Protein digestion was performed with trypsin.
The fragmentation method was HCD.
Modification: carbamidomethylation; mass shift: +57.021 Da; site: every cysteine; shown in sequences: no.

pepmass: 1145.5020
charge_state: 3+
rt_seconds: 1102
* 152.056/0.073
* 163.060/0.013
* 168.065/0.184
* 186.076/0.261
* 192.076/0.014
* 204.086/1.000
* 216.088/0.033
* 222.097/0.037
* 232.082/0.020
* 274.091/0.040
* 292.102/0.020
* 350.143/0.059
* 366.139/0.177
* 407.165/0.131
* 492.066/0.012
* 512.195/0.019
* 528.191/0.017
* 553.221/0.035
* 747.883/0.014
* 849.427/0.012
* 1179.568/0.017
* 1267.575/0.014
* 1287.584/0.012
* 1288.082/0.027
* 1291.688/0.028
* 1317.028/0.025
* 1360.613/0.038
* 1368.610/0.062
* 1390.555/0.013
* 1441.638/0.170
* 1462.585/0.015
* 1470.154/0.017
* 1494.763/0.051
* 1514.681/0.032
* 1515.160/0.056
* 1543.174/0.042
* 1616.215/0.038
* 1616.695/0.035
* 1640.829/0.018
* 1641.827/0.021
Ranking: no confident match